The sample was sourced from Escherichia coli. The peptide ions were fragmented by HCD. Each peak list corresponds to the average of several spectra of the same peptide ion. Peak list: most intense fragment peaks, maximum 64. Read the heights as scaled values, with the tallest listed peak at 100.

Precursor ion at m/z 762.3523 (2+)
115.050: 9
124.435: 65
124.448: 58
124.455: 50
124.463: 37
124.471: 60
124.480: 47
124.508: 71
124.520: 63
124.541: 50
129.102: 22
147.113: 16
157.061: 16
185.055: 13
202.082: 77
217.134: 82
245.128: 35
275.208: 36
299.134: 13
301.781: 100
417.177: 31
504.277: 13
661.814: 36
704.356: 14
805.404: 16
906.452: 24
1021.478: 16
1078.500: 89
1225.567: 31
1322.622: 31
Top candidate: SNPFGDTTAENDKK
Chance of being right: 99%
Other contenders: none in contention
Molecular formula: C63H98N18O26 | Explained intensity: 39% | Bonds covered: 10 of 13 | Protein's organism: Escherichia coli | Order not shown by the fragments: S1-N2, A9-E10, N11-D12
Fragment matches:
* 129.102 = y1-H2O
* 147.113 = y1
* 185.055 = b2-NH3
* 202.082 = b2
* 275.208 = y2
* 299.134 = b3
* 417.177 = internal PFGD
* 504.277 = y4
* 661.814 = y12^2+
* 704.356 = y6
* 805.404 = y7
* 906.452 = y8
* 1021.478 = y9
* 1078.500 = y10
* 1225.567 = y11
* 1322.622 = y12